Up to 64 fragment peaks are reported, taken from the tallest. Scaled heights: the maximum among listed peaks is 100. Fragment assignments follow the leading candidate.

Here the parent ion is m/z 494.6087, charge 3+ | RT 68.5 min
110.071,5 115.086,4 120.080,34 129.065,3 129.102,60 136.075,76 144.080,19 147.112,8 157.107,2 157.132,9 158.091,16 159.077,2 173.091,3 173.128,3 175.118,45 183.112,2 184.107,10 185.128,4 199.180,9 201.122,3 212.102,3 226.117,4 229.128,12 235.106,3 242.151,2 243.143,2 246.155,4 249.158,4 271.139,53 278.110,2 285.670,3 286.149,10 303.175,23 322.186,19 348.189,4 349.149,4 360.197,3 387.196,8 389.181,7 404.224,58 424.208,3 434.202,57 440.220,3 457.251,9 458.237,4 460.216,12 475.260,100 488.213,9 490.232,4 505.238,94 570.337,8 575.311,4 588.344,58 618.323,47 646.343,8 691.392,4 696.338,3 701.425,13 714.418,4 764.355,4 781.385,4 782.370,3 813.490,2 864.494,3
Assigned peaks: {"175.118": "y1 +R", "246.155": "y2 +A", "303.175": "y3 +G", "404.224": "y4 +T", "475.260": "y5 +A", "588.344": "y6 +L", "701.425": "y7 +L", "864.494": "y8 +Y", "271.139": "b2 +(cam)-VN", "434.202": "b3 +Y", "505.238": "b4 +A", "618.323": "b5 +L", "781.385": "b6 +Y", "157.107": "y1-H2O", "158.091": "y1-NH3", "229.128": "y2-NH3", "286.149": "y3-NH3", "387.196": "y4-NH3", "457.251": "y5-H2O", "458.237": "y5-NH3", "570.337": "y6-H2O", "285.670": "y6-H2O(2+)", "488.213": "b4-NH3", "764.355": "b6-NH3", "129.102": "a1", "243.143": "a2", "129.065": "int. GA", "157.132": "int. AL-CO", "159.077": "int. TG", "173.091": "int. AT", "185.128": "int. AL", "235.106": "int. YA", "278.110": "int. NY", "348.189": "int. YAL", "349.149": "int. NYA", "136.075": "Y immonium"}
Possible identities:
- (cam)-VNYALYLLATGAR (fair, 75%)

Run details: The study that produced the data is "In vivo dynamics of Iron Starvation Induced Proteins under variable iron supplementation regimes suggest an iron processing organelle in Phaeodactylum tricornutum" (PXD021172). This one is from Phaeodactylum tricornutum. The sample: material: cells. The peptides result from digestion with trypsin. MS used: Q Exactive Plus.